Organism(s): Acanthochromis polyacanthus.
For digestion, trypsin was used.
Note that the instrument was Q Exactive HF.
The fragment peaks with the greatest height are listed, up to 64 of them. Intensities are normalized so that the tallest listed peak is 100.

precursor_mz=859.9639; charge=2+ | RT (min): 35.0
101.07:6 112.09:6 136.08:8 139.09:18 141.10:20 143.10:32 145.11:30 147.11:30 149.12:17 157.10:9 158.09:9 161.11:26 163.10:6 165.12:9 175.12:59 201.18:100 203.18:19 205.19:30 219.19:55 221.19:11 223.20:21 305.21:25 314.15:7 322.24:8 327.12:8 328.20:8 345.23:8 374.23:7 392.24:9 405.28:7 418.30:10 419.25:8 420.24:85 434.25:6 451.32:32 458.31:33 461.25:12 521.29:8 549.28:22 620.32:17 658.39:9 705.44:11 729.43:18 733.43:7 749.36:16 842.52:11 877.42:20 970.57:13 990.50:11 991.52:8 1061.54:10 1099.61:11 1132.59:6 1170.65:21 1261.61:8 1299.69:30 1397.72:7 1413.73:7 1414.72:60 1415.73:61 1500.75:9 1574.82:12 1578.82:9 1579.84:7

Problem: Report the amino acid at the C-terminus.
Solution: The residue is arginine (R).

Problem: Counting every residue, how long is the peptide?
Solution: 13 residues long.

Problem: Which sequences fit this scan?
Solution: [iTRAQ8plex]-DEAEQLAAELGIR
Certainty: almost certain, 99%
Alternative assignments: none in contention

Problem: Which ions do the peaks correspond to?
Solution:
- 175.12: y1
- 345.23: y3
- 458.31: y4
- 658.39: y6
- 729.43: y7
- 842.52: y8
- 970.57: y9
- 1099.61: y10
- 1170.65: y11
- 1299.69: y12
- 420.24: b1
- 549.28: b2
- 620.32: b3
- 749.36: b4
- 877.42: b5
- 990.50: b6
- 1061.54: b7
- 1132.59: b8
- 1261.61: b9
- 158.09: y1-NH3
- 328.20: y3-NH3
- 1413.73: b11-H2O
- 1414.72: b11-NH3
- 392.24: a1
- 521.29: a2
- 101.07: Imm-Q
- 112.09: Imm-R-NH3
- 305.21: intact tag
- 1415.73: b11-NH3 M+1

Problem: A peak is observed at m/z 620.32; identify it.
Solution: m/z 620.32 is assigned as b3, that is, the first 3 residues (DEA), charge 1+.

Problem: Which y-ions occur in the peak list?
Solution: y1, y3, y4, y6, y7, y8, y9, y10, y11 and y12.

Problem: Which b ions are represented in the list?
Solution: b1, b2, b3, b4, b5, b6, b7, b8 and b9.